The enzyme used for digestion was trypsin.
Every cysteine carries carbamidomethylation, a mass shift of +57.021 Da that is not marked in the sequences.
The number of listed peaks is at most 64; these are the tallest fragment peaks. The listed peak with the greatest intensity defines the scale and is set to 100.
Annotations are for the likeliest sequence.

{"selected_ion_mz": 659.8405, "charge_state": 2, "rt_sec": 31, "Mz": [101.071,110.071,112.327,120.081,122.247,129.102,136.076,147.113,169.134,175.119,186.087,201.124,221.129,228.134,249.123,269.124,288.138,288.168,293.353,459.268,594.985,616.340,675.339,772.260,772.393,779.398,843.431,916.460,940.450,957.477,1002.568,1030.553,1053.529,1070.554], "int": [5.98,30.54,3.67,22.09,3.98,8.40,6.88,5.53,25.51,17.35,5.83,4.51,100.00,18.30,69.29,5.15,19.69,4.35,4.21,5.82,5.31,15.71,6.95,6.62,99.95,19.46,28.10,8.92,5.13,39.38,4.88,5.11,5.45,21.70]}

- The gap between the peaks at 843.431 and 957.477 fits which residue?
  The spacing of 114.046 matches asparagine (N), whose residue mass is 114.043.

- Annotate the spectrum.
  * 221.129 = a2
* 772.393 = y7
* 249.123 = b2
* 957.477 = y9
* 843.431 = y8
* 120.081 = imm. F
* 1070.554 = y10
* 228.134 = int. LN
* 175.119 = y1
* 675.339 = y6
* 186.087 = int. NA
* 459.268 = y4
* 1053.529 = y10-NH3
* 940.450 = y9-NH3

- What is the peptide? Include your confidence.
  TFLNAPSENAVR
Conf.: high, 99%

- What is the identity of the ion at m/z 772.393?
  m/z 772.393 is y7: the last 7 residues (PSENAVR), charge 1+.

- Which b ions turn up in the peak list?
  b2.

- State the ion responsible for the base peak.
  m/z 221.129, ion a2, the first 2 residues (TF), charge 1+, minus CO.

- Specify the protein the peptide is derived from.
  Adenine methyltransferase (EC547_06960, A0AB37UYV5, Helicobacter pylori), residues 251 to 262 (not unique: other genes encoding it, 11).